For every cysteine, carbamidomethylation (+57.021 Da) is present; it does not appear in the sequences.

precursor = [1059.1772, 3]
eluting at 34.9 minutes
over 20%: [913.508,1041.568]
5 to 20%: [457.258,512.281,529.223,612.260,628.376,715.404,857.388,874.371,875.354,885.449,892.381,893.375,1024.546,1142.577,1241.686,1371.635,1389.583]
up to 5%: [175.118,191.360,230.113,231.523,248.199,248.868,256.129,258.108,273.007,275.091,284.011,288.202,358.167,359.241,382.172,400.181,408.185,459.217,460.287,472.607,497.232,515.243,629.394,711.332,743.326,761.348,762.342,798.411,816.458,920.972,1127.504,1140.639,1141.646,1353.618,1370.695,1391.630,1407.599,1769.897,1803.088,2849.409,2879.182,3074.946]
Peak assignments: y1 +R = 175.118, y2 +L = 288.202, y3 +A = 359.241, y4 +T = 460.287, y6 +PA = 628.376, y7 +S = 715.404, y8 +T = 816.458, y9 +P = 913.508, y9^2 = 457.258, y10 +Q = 1041.568, y11 +V = 1140.639, y12 +T = 1241.686, y17 = 1769.897, y17^2 = 885.449, y18^2 +A = 920.972, y23^2 = 1142.577, b2 +TQ = 230.113, b3 +Q = 358.167, b4 +T = 459.217, b7 +SSQ = 761.348, b8 +M = 892.381, y10-17 = 1024.546, y10-18^2 = 512.281, b5-17 = 529.223, b7-18 = 743.326, b8-18 = 874.371, b8-17 = 875.354, b14-17 = 1389.583, internal PAS = 256.129, internal QE = 258.108, internal PSSQ = 400.181, internal PASSTA = 515.243, y11 isotope = 1141.646
Best match: TQQTSSQMPASSTAPSSQETVQPTSPATALR [0.99]
PTMs: none
Precursor error: -0.0 ppm
Share of listed intensity explained: 79%
Bond coverage: 18 of 30
From protein: Podocalyxin (PODXL, O00592)
Precursor neutral mass: 3174.510 Da
Residues the ladder does not order: T1-Q2, S5-Q7, P9-T13, P15-E19, P26-A27

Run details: In terms of species, the sample is from Homo sapiens. Cleavage enzyme: trypsin. Note that fragmentation was by HCD.